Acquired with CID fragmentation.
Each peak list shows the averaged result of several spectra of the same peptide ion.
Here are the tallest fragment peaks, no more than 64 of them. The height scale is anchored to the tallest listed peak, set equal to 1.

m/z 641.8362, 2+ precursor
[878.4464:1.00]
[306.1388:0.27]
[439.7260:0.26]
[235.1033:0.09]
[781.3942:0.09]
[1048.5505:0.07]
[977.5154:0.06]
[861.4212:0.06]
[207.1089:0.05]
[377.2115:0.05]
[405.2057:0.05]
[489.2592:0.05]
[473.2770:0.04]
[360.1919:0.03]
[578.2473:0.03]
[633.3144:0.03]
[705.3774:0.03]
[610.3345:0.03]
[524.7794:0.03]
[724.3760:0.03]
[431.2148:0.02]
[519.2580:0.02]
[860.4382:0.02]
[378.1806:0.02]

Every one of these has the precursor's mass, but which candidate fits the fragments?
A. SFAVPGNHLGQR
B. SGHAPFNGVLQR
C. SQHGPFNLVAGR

A - SFAVPGNHLGQR.

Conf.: very high, 99%
Annotation: 360.1919 y3+ | 473.2770 y4+ | 610.3345 y5+ | 724.3760 y6+ | 781.3942 y7+ | 878.4464 y8+ | 439.7260 y8++ | 977.5154 y9+ | 489.2592 y9++ | 1048.5505 y10+ | 524.7794 y10++ | 235.1033 b2+ | 306.1388 b3+ | 405.2057 b4+ | 861.4212 y8-NH3+ | 431.2148 y8-NH3++ | 207.1089 a2+ | 377.2115 a4+ | 633.3144 precursor-NH3++ | 519.2580 internal-PGNHL